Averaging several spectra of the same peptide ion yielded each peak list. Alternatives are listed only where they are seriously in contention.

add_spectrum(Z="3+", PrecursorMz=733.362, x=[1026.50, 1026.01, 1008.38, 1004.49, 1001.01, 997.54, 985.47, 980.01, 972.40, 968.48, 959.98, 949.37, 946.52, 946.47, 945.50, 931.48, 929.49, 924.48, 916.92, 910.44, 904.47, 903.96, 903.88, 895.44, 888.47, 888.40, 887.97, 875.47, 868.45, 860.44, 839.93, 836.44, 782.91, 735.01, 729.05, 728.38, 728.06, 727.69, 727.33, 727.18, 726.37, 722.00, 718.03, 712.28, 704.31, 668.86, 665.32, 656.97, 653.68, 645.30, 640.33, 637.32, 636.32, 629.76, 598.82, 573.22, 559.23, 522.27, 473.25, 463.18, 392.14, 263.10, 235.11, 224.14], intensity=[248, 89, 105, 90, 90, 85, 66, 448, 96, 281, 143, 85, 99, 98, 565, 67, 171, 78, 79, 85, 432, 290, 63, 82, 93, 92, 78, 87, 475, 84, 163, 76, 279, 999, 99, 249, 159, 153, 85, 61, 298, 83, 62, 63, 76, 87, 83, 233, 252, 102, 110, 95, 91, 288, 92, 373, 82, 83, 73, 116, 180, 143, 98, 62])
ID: FDEAGNIDAELIDHVNQIGK
Confidence in the match: 0.99
Modified residues: none
Calculated monoisotopic mass: 2197.0651 Da
Peaks accounted for: 235.11 a2, 263.10 b2, 392.14 b3, 463.18 b4, 668.86 y12^2, 726.37 y13^2, 727.33 parent-H2O^3, 727.69 parent-NH3^3, 782.91 y14^2, 839.93 y15^2, 868.45 y16^2, 895.44 y17-NH3^2, 903.96 y17^2, 904.47 y17^2 iso1, 910.44 y8, 959.98 y18-NH3^2, 968.48 y18^2, 1026.01 y19^2

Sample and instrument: The sample was sourced from Zea mays. Frag. method: CID.